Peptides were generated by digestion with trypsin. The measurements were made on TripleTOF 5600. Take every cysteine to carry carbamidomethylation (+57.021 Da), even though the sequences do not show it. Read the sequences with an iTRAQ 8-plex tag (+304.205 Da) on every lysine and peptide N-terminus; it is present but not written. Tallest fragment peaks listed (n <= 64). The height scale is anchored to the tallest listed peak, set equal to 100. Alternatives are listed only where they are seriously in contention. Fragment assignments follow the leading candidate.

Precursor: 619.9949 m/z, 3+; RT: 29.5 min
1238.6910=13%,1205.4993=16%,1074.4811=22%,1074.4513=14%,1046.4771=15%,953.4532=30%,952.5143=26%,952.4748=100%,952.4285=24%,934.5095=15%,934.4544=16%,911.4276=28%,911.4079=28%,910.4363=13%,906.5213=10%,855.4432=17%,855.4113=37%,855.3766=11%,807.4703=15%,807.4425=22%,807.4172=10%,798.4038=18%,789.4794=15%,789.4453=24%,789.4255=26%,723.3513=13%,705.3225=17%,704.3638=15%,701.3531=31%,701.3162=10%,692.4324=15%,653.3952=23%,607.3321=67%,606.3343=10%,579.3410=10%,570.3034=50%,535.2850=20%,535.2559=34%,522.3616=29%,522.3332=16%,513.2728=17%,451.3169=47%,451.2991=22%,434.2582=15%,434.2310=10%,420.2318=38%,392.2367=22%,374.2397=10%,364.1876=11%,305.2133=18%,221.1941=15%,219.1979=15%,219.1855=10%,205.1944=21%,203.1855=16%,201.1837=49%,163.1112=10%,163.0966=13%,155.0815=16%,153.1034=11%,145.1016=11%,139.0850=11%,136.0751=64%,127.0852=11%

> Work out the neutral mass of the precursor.
From (m/z − 1.00728) × 3 we get 1856.963 Da.

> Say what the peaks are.
ion	m/z
intact tag	305.2133
y5	513.2728
y6	570.3034
a4	579.3410
b4	607.3321
y7	701.3531
b6-H2O	789.4453
y8	798.4038
b6	807.4425
y9	855.4113
b7	906.5213
y10-H2O	934.4544
y10	952.4748

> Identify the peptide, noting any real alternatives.
1. STGGISVPGPMGPSGPR: 0.99

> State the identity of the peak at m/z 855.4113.
mz=855.4113; ion=y9; description=the last 9 residues (GPMGPSGPR), charge 1+

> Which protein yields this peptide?
Collagen type I alpha 1 chain (COL1A1, A0ABI7YWL3), residues 168 to 184.

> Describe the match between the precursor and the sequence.
The deviation from the calculated m/z of 619.9980 is -5.0 ppm.